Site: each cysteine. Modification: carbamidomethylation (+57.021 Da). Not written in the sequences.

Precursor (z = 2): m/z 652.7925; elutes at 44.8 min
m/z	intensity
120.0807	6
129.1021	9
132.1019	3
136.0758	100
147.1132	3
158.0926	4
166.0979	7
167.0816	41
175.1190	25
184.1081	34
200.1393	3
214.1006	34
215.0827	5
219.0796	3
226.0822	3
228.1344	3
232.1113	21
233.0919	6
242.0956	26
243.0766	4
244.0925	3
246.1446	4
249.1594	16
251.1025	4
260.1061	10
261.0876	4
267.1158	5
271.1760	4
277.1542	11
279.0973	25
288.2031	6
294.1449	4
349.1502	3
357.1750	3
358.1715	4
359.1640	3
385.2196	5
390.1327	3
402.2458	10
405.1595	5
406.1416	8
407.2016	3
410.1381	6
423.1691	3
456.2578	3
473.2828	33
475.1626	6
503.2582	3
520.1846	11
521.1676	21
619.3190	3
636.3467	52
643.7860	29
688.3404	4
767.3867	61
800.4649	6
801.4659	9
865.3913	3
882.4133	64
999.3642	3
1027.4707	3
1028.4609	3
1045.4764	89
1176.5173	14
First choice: QMYDMYANLR
Confidence in the match: 65%
Alternatives: QMYDMYANIR (prob. 35%)
Peak labels for the first candidate: 136.0758 -> imm Y; 158.0926 -> y1-NH3; 175.1190 -> y1; 200.1393 -> internal NL-CO; 228.1344 -> internal NL; 232.1113 -> a2; 242.0956 -> b2-H2O; 243.0766 -> b2-NH3; 251.1025 -> internal YD-CO; 260.1061 -> b2; 271.1760 -> y2-NH3; 279.0973 -> internal YD; 288.2031 -> y2; 349.1502 -> internal YAN; 385.2196 -> y3-NH3; 402.2458 -> y3; 405.1595 -> b3-H2O; 406.1416 -> b3-NH3; 410.1381 -> internal MYD; 423.1691 -> b3; 456.2578 -> y4-NH3; 473.2828 -> y4; 520.1846 -> b4-H2O; 521.1676 -> b4-NH3; 619.3190 -> y5-NH3; 636.3467 -> y5; 643.7860 -> p-H2O(2+); 767.3867 -> y6; 865.3913 -> y7-NH3; 882.4133 -> y7; 999.3642 -> b8-H2O; 1027.4707 -> y8-H2O; 1045.4764 -> y8; 1176.5173 -> y9

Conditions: Experimental condition: organism: Metallosphaera javensis; material: whole cells; treatment: none (host monoculture). Cleaved with trypsin. Fragmentation: HCD; instrument: Orbitrap Exploris 480.